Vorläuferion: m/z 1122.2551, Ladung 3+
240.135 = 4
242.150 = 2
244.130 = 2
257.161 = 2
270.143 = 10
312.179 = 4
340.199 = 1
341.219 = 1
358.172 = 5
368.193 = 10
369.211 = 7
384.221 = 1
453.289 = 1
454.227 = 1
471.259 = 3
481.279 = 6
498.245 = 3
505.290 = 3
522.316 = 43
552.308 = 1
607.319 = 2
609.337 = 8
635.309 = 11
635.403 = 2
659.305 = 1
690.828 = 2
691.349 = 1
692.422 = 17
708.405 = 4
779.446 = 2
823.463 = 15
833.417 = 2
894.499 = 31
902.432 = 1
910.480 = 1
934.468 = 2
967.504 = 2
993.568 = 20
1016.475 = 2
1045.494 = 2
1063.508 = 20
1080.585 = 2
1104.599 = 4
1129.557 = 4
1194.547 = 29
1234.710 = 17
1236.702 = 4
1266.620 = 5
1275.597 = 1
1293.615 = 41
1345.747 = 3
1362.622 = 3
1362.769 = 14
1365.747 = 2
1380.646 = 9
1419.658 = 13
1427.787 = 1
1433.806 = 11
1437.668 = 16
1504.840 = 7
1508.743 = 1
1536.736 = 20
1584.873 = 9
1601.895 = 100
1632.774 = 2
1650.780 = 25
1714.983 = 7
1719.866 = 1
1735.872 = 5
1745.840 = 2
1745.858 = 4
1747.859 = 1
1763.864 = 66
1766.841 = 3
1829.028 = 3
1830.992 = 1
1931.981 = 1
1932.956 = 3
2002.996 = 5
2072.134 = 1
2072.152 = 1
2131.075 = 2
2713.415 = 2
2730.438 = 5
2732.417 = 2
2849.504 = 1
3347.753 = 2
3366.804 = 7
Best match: (fo)-LQVEHPTTEMVSGVNLPAAQLQVAMGIPLHR
Conf.: highly likely
Monoisotopic mass: 3363.7432 Da
Precursor error: +0.1 ppm
Share of listed intensity explained: 89%
Bond coverage: 24 of 30
Measured neutral mass: 3363.743 Da
Fragment assignments: 240.14 [int(PAA)]; 242.15 [a2]; 244.13 [int(VSG)]; 270.14 [b2]; 312.18 [y2]; 341.22 [a3]; 358.17 [b6-NH3^2+]; 368.19 [int(PAAQ)]; 369.21 [b3]; 481.28 [int(PAAQL)]; 505.29 [y4-NH3]; 522.32 [y4]; 607.32 [a5]; 609.34 [int(PAAQLQ)]; 635.31 [b5]; 635.40 [y5]; 659.31 [int(PTTEMV)]; 690.83 [b12^2+]; 692.42 [y6]; 823.46 [y7]; 833.42 [b7]; 894.50 [y8]; 934.47 [b8]; 993.57 [y9]; 1045.49 [b9-H2O]; 1063.51 [b9]; 1104.60 [y10-NH3]; 1194.55 [b10]; 1234.71 [y11]; 1275.60 [b11-H2O]; 1293.62 [b11]; 1345.75 [y12-NH3]; 1362.77 [y12]; 1380.65 [b12]; 1419.66 [b13-H2O]; 1433.81 [y13]; 1437.67 [b13]; 1504.84 [y14]; 1508.74 [a14]; 1536.74 [b14]; 1584.87 [y15-NH3]; 1601.90 [y15]; 1632.77 [b15-H2O]; 1650.78 [b15]; 1714.98 [y16]; 1735.87 [a16]; 1745.86 [b16-H2O]; 1763.86 [b16]; 1829.03 [y17]; 2003.00 [b19]; 2072.15 [y20]; 2713.42 [y26-NH3]; 2730.44 [y26]; 2849.50 [y27-H2O]

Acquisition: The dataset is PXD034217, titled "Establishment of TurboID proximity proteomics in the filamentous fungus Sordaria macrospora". Taxon: Sordaria macrospora. Sample details: material: mycelium; medium: Sordaria Westergaard's medium with 50 nM biotin and 40 mg/L arginine; time: 4 days growth; treatment: biotin boost 10 µM, 30 min; extract: biotin affinity purification (Strep-Tactin). Proteins were digested with trypsin. The instrument used was Q Exactive HF. These are deconvoluted peaks, so an ion of higher charge, the precursor included, can appear at its 1+ m/z.